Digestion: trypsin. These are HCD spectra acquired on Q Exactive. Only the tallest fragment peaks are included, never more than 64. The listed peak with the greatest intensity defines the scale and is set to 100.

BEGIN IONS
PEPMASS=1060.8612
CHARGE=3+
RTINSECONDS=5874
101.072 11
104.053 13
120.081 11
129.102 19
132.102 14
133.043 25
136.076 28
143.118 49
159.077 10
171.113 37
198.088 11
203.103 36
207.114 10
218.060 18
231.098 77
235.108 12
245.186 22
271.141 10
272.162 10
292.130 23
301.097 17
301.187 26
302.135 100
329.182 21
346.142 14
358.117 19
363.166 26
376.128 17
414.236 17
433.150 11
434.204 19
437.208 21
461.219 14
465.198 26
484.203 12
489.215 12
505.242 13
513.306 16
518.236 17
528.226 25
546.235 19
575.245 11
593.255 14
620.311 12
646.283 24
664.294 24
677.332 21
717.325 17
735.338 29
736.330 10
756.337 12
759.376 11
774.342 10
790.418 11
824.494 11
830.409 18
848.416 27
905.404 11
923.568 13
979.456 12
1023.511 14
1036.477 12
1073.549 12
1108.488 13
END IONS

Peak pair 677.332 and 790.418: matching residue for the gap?
Observed difference: 113.086. Matching residue: leucine or isoleucine (L/I). Residue mass: 113.084.

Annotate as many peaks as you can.
- imm(Q), 101.072
- imm(M), 104.053
- y(1), 132.102
- imm(C(cam)), 133.043
- imm(Y), 136.076
- int AV-CO, 143.118
- int GT, 159.077
- int AV, 171.113
- a(2), 203.103
- int AY-CO, 207.114
- int GC(cam), 218.060
- b(2), 231.098
- int AY, 235.108
- y(2), 245.186
- int QAA, 271.141
- int TGI, 272.162
- int YQ, 292.130
- b(3), 302.135
- int GTGI, 329.182
- int VMD, 346.142
- int AYQ, 363.166
- int GC(cam)GT, 376.128
- int KDAV, 414.236
- int AYQA, 434.204
- b(4), 465.198
- b(5)-H2O, 575.245
- b(5), 593.255
- y(6), 620.311
- b(6)-H2O, 646.283
- b(6), 664.294
- y(7), 677.332
- b(7)-H2O, 717.325
- b(7), 735.338
- y(8), 790.418
- b(8)-H2O, 830.409
- b(8), 848.416
- b(9), 979.456
- b(19)++, 1023.511
- y(10), 1036.477
- b(10), 1108.488

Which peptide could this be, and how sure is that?
* TEAYQAALMENPSLIKDAVVMDLGC(cam)GTGIL (prob. 99%)